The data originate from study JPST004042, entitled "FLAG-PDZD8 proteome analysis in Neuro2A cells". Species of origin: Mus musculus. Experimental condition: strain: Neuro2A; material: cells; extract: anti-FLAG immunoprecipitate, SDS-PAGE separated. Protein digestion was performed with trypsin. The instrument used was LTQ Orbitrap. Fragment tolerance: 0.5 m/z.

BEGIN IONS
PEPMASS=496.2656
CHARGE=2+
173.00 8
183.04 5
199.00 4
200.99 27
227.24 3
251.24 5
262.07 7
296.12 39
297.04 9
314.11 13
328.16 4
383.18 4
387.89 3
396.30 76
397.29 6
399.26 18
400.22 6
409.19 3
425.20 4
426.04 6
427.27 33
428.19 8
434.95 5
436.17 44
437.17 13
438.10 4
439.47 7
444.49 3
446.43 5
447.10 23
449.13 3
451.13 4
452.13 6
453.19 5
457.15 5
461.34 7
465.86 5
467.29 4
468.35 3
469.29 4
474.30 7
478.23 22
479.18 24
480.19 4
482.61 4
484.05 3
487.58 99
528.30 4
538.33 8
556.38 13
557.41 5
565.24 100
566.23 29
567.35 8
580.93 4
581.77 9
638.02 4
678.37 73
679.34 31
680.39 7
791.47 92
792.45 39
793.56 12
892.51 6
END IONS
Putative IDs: {"VTLLEC[Propionamide]SR": 0.90}
Modified residues: propionamide on C6; Elemental formula: C41H74N12O14S; Precursor error: -0.2 ppm; Bonds covered: 6 of 7; From protein: PDZ domain-containing protein 8 (Pdzd8, B9EJ80); Protein positions: 324-331; Species: Mus musculus; Precursor neutral mass: 990.517 Da
Peak annotations: 173.00 [a2] | 183.04 [b2-H2O] | 200.99 [b2] | 262.07 [y2] | 296.12 [b3-H2O] | 314.11 [b3] | 396.30 [y6^2+] | 399.26 [a4] | 409.19 [b4-H2O] | 427.27 [b4] | 428.19 [b4 13C] | 436.17 [y3] | 437.17 [y3 13C] | 447.10 [y7^2+] | 487.58 [parent-H2O^2+] | 538.33 [b5-H2O] | 556.38 [b5] | 557.41 [b5 13C] | 565.24 [y4] | 566.23 [y4 13C] | 678.37 [y5] | 679.34 [y5 13C] | 791.47 [y6] | 792.45 [y6 13C] | 892.51 [y7]